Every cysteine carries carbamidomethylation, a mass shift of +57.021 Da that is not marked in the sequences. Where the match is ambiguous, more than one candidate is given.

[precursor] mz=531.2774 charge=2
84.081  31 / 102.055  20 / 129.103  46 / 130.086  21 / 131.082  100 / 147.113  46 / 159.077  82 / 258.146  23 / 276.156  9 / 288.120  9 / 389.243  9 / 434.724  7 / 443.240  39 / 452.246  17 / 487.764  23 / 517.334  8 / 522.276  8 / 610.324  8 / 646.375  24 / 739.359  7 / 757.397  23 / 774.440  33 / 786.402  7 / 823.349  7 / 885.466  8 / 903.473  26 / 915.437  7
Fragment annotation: 147.11 = y1 +K, 276.16 = y2 +E, 389.24 = y3 +I, 517.33 = y4 +K, 646.38 = y5 +E, 774.44 = y6 +Q, 903.47 = y7 +E, 452.25 = y7^2, 487.76 = y8^2 +A, 159.08 = b2 +SA, 288.12 = b3 +E, 786.40 = b7, 915.44 = b8 +E, 129.10 = y1-18, 130.09 = y1-17, 258.15 = y2-18, 757.40 = y6-17, 885.47 = y7-18, 443.24 = y7-18^2, 131.08 = a2, 522.28 = parent-18^2, 84.08 = K-17 immonium, 102.06 = E immonium
Sequences that fit:
- SAEQEKIEK - 0.99
Chemical formula: C44H76N12O18; Calculated mass: 1060.5401 Da; Mass error: +0.2 ppm; Bonds covered: 8 of 8; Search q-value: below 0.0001; Protein: Eukaryotic translation initiation factor 3 subunit C (eIF3c, A1ZAX1); Protein positions: 625-633

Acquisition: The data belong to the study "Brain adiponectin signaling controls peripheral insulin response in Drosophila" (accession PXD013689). The sample analysed here came from Drosophila melanogaster. Enzyme: trypsin. Instrument | Q Exactive.